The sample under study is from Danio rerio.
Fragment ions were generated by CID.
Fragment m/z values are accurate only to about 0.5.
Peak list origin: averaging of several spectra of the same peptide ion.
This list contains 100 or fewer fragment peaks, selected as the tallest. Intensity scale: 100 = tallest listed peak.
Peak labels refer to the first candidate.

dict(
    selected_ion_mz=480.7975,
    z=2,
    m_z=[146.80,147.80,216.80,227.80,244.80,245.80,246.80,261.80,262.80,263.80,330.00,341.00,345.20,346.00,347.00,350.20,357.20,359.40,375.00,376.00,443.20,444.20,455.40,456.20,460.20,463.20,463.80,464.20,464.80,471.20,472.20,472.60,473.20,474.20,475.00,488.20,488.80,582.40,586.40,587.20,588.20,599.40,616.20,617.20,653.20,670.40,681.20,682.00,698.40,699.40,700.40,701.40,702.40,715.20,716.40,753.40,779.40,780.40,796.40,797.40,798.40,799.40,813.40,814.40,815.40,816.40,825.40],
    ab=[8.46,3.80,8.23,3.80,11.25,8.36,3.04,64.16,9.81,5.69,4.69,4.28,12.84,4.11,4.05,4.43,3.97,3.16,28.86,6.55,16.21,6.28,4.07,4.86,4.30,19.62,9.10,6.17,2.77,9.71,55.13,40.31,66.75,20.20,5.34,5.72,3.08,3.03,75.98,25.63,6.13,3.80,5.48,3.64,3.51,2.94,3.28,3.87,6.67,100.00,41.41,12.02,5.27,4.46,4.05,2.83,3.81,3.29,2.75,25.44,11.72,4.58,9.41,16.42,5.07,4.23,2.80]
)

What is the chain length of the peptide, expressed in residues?
Its length is 8 residues.

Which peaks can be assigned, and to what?
699.40	y6
586.40	y5
473.20	y4
261.80	b2
700.40	y6 isotope
472.60	prec-NH3++
375.00	b3
797.40	b7-NH3
474.20	y4 isotope
814.40	b7
345.20	y3
798.40	b7-NH3 isotope
244.80	b2-NH3
471.20	b4-NH3
813.40	y7
146.80	y1
376.00	b3 isotope
488.20	b4
616.20	b5
815.40	b7 isotope
456.20	y4-NH3
715.20	b6
357.20	b3-H2O

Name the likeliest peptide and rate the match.
FNLLQVVK
Match probability: 99%

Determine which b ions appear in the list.
b2, b3, b4, b5, b6 and b7.

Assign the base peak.
m/z 699.40 = y6; the last 6 residues (LLQVVK), charge 1+.